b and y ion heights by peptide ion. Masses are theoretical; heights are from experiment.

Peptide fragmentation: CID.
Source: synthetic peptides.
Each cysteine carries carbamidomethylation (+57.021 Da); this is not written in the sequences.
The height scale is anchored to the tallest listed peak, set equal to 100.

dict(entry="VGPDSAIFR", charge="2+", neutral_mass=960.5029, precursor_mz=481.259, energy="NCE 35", mz=np.array([862.442, 805.420, 708.367, 640.330, 593.341, 506.309, 456.209, 435.271, 431.725, 403.214, 369.177, 322.187, 175.119]), i=np.array([5, 5, 3, 2, 8, 4, 1, 5, 14, 100, 4, 4, 2]), assignment=["y8", "y7", "y6", "b7", "y5", "y4", "b5", "y3", "y8++", "y7++", "b4", "y2", "y1"])

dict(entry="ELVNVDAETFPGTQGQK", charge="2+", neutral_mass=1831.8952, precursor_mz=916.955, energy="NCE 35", mz=np.array([1501.717, 1491.707, 1377.664, 1278.596, 1163.569, 1118.536, 1092.532, 971.468, 963.489, 870.420, 862.442, 852.434, 795.892, 746.357, 741.378, 715.373, 670.341, 618.321, 561.299, 555.314, 460.251, 456.245, 332.193]), i=np.array([2, 5, 4, 31, 11, 24, 15, 10, 24, 8, 31, 2, 4, 2, 4, 100, 3, 3, 2, 5, 2, 2, 2]), assignment=["b14", "y14", "y13", "y12", "y11", "b10", "y10", "b9", "y9", "b8", "y8", "y16++", "y15++", "y14++", "b7", "y7", "b6", "y6", "y5", "b5", "y4", "b4", "y3"])

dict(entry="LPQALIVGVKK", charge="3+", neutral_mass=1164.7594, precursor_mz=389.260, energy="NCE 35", mz=np.array([636.408, 530.366, 526.845, 523.324, 478.319, 431.298, 414.289, 410.240, 374.276, 322.229, 265.687, 216.152, 211.144]), i=np.array([12, 9, 100, 9, 11, 18, 4, 2, 1, 2, 7, 2, 3]), assignment=["b6", "y5", "y10++", "b5", "y9++", "y4", "y8++", "b4", "y3", "y6++", "y5++", "y4++", "b2"])

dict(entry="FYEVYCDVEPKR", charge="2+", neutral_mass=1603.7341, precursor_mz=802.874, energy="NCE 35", mz=np.array([1430.630, 1294.610, 1205.482, 1165.567, 1076.439, 1066.499, 977.371, 903.435, 862.344, 743.405, 729.340, 702.313, 647.808, 628.378, 583.287, 539.250, 533.753, 529.309, 452.221, 440.182, 400.267, 311.139]), i=np.array([2, 19, 19, 33, 9, 100, 10, 58, 4, 22, 12, 6, 32, 26, 11, 13, 6, 21, 2, 26, 49, 19]), assignment=["b11", "y10", "b9", "y9", "b8", "y8", "b7", "y7", "b6", "y6", "y11++", "b5", "y10++", "y5", "y9++", "b4", "y8++", "y4", "y7++", "b3", "y3", "b2"])

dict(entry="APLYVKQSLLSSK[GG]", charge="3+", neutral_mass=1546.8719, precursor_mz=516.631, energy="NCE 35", mz=np.array([1113.667, 1004.573, 1000.583, 887.499, 800.466, 748.420, 738.925, 690.398, 672.408, 661.388, 644.369, 633.856, 600.853, 557.337, 552.325, 548.304, 544.313, 502.790, 500.795, 445.245, 444.253, 438.743, 435.220, 400.737, 374.714, 348.188, 336.708, 331.198, 282.181, 274.656, 261.156, 218.114, 169.097]), i=np.array([2, 2, 12, 5, 4, 6, 13, 73, 13, 14, 17, 73, 27, 51, 37, 88, 87, 16, 29, 29, 5, 10, 100, 4, 2, 49, 2, 3, 18, 11, 55, 3, 13]), assignment=["b10", "y8", "b9", "b8", "b7", "y6", "y12++", "y11++", "b6", "y5", "b12++", "y10++", "b11++", "b10++", "y9++", "y4", "b5", "y8++", "b9++", "b4", "b8++", "y7++", "y3", "b7++", "y6++", "y2", "b6++", "y5++", "b3", "y4++", "y1", "y3++", "b2"])

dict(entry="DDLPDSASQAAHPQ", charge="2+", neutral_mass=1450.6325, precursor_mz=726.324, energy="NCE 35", mz=np.array([1305.571, 1208.518, 1108.502, 1071.459, 1011.449, 1000.422, 929.385, 896.422, 809.390, 801.326, 738.353, 714.294, 668.810, 653.289, 651.321, 643.257, 611.297, 604.763, 556.225, 554.755, 523.262, 452.225, 441.198, 381.188, 344.145, 244.129]), i=np.array([2, 5, 20, 10, 4, 3, 4, 7, 8, 2, 17, 5, 19, 8, 6, 7, 14, 2, 4, 100, 9, 5, 1, 8, 3, 5]), assignment=["b13", "b12", "y11", "b11", "y10", "b10", "b9", "y9", "y8", "b8", "y7", "b7", "y13++", "b13++", "y6", "b6", "y12++", "b12++", "b5", "y11++", "y5", "y4", "b4", "y3", "b3", "y2"])

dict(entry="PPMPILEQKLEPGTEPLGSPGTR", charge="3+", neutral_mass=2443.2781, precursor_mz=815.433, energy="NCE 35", mz=np.array([1410.722, 1297.638, 1276.697, 1174.120, 1168.596, 1147.654, 1125.594, 1071.543, 1060.073, 1034.570, 1014.521, 1011.547, 1008.030, 955.005, 936.003, 913.474, 906.475, 898.463, 879.461, 833.942, 830.934, 784.431, 778.417, 769.912, 766.413, 715.889, 705.865, 687.378, 649.374, 638.852, 584.801, 574.294, 536.290, 517.273, 430.241, 423.206, 392.719, 326.153]), i=np.array([3, 9, 40, 4, 81, 5, 8, 9, 30, 9, 8, 1, 6, 3, 3, 13, 15, 3, 2, 2, 22, 100, 26, 5, 9, 3, 2, 7, 19, 33, 58, 21, 9, 5, 10, 1, 5, 8]), assignment=["y14", "y13", "b11", "y22++", "y12", "b10", "y21++", "y11", "y20++", "b9", "y10", "y19++", "b19++", "y18++", "b17++", "y9", "b8", "y17++", "b16++", "y16++", "b15++", "y8", "b7", "y15++", "b14++", "b13++", "y14++", "y7", "b6", "b11++", "y12++", "y6", "b5", "y5", "y4", "b4", "y8++", "b3"])

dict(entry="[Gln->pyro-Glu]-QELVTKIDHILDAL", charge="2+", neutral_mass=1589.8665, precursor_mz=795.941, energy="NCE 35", mz=np.array([1388.742, 1273.715, 1237.715, 1160.631, 1138.647, 1047.547, 1037.599, 910.488, 909.504, 740.424, 730.393, 694.875, 682.377, 681.393, 675.903, 637.361, 619.361, 580.819, 569.827, 554.282, 544.334, 524.277, 519.303, 455.748, 453.234, 431.250, 398.714, 354.166, 318.166]), i=np.array([1, 8, 2, 31, 38, 28, 19, 22, 30, 3, 45, 100, 10, 17, 9, 16, 7, 19, 5, 36, 6, 25, 3, 1, 19, 5, 6, 22, 1]), assignment=["b12", "b11", "y11", "b10", "y10", "b9", "y9", "b8", "y8", "y13++", "b13++", "b12++", "b6", "y6", "y12++", "b11++", "y11++", "b10++", "y10++", "b5", "y5", "b9++", "y9++", "b8++", "b4", "y4", "y7++", "b3", "y3"])

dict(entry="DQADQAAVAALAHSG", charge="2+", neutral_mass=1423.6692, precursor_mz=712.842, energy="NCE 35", mz=np.array([1181.591, 1125.553, 1110.554, 1054.516, 995.527, 941.432, 870.395, 867.468, 799.358, 796.431, 725.394, 700.290, 675.326, 655.328, 631.810, 629.253, 626.326, 591.299, 558.215, 555.781, 555.289, 498.267, 484.251, 430.157, 371.167, 315.130, 300.130, 244.093]), i=np.array([32, 19, 24, 27, 20, 48, 36, 36, 52, 48, 34, 17, 23, 4, 42, 28, 100, 1, 11, 14, 52, 1, 53, 8, 15, 8, 14, 13]), assignment=["y13", "b12", "y12", "b11", "y11", "b10", "b9", "y10", "b8", "y9", "y8", "b7", "b14++", "y14++", "b13++", "b6", "y7", "y13++", "b5", "y12++", "y6", "y11++", "y5", "b4", "y4", "b3", "y3", "b2"])

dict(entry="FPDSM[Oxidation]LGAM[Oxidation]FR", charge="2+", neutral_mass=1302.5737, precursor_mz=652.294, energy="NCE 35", mz=np.array([1129.469, 1059.460, 982.401, 944.433, 857.401, 764.328, 710.365, 707.307, 597.281, 594.223, 578.760, 540.260, 530.234, 469.223, 447.187, 429.204, 360.155, 322.187, 245.128]), i=np.array([4, 25, 4, 21, 14, 4, 32, 14, 61, 11, 100, 11, 7, 11, 7, 4, 14, 11, 4]), assignment=["b10", "y9", "b9", "y8", "y7", "b7", "y6", "b6", "y5", "b5", "y10++", "y4", "y9++", "y3", "b4", "y7++", "b3", "y2", "b2"])

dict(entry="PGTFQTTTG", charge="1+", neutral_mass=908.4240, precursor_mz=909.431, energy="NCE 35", mz=np.array([834.399, 812.378, 755.357, 733.352, 654.309, 632.304, 531.256, 507.241, 403.198, 379.182]), i=np.array([59, 5, 7, 47, 15, 48, 100, 16, 15, 7]), assignment=["b8", "y8", "y7", "b7", "y6", "b6", "b5", "y5", "b4", "y4"])

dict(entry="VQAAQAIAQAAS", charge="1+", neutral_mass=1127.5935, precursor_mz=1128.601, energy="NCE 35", mz=np.array([1023.558, 952.521, 881.484, 830.437, 759.400, 753.425, 682.388, 631.341, 569.304, 498.267]), i=np.array([100, 82, 35, 2, 1, 23, 19, 1, 4, 2]), assignment=["b11", "b10", "b9", "y9", "y8", "b8", "b7", "y7", "b6", "b5"])